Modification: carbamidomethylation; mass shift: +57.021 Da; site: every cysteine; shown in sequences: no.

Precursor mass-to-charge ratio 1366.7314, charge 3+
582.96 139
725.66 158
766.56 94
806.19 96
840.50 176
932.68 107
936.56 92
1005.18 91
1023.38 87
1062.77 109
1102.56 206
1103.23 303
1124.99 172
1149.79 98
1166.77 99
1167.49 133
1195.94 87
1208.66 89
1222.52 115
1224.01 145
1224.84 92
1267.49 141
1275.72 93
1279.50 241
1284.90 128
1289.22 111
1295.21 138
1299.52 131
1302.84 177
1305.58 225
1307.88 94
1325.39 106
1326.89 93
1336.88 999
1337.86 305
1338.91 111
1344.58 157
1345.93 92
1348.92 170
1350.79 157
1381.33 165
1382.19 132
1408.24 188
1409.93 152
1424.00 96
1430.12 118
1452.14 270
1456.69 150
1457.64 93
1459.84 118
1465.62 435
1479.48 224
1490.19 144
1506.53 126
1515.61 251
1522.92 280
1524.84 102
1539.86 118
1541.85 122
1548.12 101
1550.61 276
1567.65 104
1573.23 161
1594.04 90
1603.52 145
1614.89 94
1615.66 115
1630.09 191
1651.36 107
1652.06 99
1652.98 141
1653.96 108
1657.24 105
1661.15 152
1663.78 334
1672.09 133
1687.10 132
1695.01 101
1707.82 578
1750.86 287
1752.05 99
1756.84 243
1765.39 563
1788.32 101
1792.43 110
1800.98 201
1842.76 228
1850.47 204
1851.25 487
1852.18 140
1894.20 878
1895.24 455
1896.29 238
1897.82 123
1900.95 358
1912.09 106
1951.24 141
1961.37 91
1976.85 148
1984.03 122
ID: ALIVTADANEAVALSARN(deam)IPGVTVVEAN(deam)GINVLDVVNHEK (medium, 65%) or ALIVTADAN(deam)EAVALSARNIPGVTVVEAN(deam)GINVLDVVNHEK (very low, 15%) or ALIVTADANEAVALSARN(deam)IPGVTVVEANGIN(deam)VLDVVNHEK (very low, 5%)
Same sequence; the site is what is uncertain.
Protein match: Large ribosomal subunit protein uL4 (rplD, P42921)
Location: 152-191
Species: Bacillus subtilis
Fragment ions (first sequence): [(1336.88, "y12+"), (1707.82, "y33++"), (1765.39, "y34++"), (1851.25, "y36++"), (1465.62, "y28++"), (1900.95, "y37++"), (1663.78, "y32-H2O++"), (1337.86, "y12+ isotope"), (1750.86, "y16+"), (1522.92, "y14+"), (1102.56, "y21++"), (1800.98, "y35++"), (1630.09, "b33++"), (840.50, "y7+"), (725.66, "y6+"), (1976.85, "b39++"), (1951.24, "y18+"), (1615.66, "y31++"), (1912.09, "b38++"), (1166.77, "y10+"), (1652.06, "y15+"), (1752.05, "y16+ isotope"), (936.56, "y8-NH3+")]

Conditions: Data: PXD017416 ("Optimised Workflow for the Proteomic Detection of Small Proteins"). The sample under study is from Bacillus subtilis subsp. subtilis str. 168. Experimental condition: strain: 168 trp+; material: cells (intracellular proteins); extract: Lys-C digest; method: LTQ Orbitrap Elite, CID. Fragmentation by CID. Fragment tolerance: 0.5 m/z.